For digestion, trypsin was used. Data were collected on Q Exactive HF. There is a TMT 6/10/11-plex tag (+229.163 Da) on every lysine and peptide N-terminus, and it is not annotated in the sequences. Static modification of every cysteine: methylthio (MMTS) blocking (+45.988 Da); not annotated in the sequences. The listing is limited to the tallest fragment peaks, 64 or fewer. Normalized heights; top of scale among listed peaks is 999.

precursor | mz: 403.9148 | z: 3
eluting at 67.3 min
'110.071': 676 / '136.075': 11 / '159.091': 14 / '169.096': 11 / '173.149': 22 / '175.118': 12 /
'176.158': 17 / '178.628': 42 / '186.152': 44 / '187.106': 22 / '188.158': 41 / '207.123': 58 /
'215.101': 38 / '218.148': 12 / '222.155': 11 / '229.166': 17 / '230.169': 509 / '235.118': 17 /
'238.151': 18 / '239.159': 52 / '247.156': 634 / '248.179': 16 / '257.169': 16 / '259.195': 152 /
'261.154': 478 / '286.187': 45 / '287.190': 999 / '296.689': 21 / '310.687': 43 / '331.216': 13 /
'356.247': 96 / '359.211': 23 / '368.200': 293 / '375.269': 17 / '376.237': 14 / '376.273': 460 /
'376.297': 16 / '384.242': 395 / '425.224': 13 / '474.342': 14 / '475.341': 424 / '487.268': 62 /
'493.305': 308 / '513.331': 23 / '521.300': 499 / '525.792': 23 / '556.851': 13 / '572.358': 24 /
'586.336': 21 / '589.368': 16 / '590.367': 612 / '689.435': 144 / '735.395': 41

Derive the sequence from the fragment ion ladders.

From precursor m/z 403.9148 and charge 3+, the neutral mass comes to 1208.723 Da.

y series from the C-terminal end, starting value H2O + H+ (19.018):
y1 376.273: +357.255 = K(+229.16)
y2 475.341: +99.068 = V
y3 590.367: +115.026 = D
y4 689.435: +99.068 = V
Delta (MH+ - last y): 520.29 = a gap that fits Q + Y, after taking off the terminal +229.16 (order open)

b ladder as read from the N-terminus, with a proton (1.007) as the base:
b1 287.190: +286.183 = G with the terminal +229.16
b2 384.242: +97.052 = P
b3 521.300: +137.058 = H
b5 735.395: +214.095 = a gap that fits D + V (order open)
MH+ - H2O - last b ion: 456.32 = a gap that fits K(+229.16) + V (order open)

Peptide: GPHVDVK | calculated mass: 1208.728 Da.

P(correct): 99%
Peaks accounted for: 376.273 -> y1; 475.341 -> y2; 590.367 -> y3; 689.435 -> y4; 287.190 -> b1; 384.242 -> b2; 521.300 -> b3; 261.154 -> b3^2; 310.687 -> b4^2; 735.395 -> b5; 368.200 -> b5^2; 572.358 -> y3-18; 259.195 -> a1; 356.247 -> a2; 493.305 -> a3; 187.106 -> int VD-28; 207.123 -> int PH-28; 215.101 -> int VD; 235.118 -> int PH; 110.071 -> immonium H; 230.169 -> cleaved tag